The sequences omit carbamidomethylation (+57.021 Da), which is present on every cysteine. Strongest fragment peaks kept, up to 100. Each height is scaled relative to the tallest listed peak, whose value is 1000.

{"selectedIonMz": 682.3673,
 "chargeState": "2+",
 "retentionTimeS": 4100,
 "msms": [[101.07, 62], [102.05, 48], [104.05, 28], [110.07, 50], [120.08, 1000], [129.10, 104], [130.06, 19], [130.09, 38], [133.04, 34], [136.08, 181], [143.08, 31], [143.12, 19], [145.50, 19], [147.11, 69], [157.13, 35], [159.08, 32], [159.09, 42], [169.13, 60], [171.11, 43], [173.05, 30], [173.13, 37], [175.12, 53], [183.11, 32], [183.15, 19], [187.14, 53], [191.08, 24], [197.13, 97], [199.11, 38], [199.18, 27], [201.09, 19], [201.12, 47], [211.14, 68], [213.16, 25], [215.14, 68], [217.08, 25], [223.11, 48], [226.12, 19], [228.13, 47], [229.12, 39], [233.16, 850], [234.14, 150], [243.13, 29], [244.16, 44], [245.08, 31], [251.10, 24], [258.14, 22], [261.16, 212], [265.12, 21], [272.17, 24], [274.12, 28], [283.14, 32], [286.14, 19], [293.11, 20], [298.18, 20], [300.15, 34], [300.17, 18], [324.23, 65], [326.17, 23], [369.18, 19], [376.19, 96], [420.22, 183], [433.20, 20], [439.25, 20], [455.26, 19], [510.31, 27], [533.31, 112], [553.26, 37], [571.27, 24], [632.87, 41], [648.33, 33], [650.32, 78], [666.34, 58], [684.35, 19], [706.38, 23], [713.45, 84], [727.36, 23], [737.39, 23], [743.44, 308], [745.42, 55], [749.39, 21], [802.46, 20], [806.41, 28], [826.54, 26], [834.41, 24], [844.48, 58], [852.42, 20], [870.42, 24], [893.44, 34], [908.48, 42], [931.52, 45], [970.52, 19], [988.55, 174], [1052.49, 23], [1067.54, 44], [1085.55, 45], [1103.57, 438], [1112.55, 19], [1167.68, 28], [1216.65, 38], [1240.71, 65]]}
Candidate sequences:
1. FLDGSTPLLWSK | 99%
Modified residues: none
Molecular formula: C65H98N14O18
Mass error: +1.2 ppm
Share of listed intensity explained: 64%
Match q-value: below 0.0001
Source protein: MAM and LDL-receptor class A domain-containing protein 2-like (LOC116297172, A0A6P8I808)
Residues whose order the peaks leave open: P7-L8
Interpreted peaks:
immonium F 120.08
y1-H2O 129.10
y1-NH3 130.09
y1 147.11
immonium W 159.09
TP-CO internal 171.11
DG internal 173.05
PL-CO internal 183.15
TP internal 199.11
LD-CO internal 201.12
PL internal 211.14
LD internal 229.12
a2 233.16
y2 234.14
b2 261.16
WS internal 274.12
LDG internal 286.14
LW internal 300.17
PLL internal 324.23
b3 376.19
y3 420.22
b4 433.20
PLLW internal 510.31
y4 533.31
y6 743.44
y7 844.48
y8 931.52
y9-H2O 970.52
y9 988.55
y10-H2O 1085.55
y10 1103.57
y11 1216.65

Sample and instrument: The biological source of the sample is Actinia fragacea. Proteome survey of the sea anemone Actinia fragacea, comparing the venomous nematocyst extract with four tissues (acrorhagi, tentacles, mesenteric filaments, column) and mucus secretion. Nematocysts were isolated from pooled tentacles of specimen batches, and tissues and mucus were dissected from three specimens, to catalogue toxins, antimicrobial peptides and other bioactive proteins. Recorded for this sample: material: nematocysts; extract: SDT buffer protein extract, trypsin digest. Proteolysis: trypsin. Source instrument: Q Exactive HF.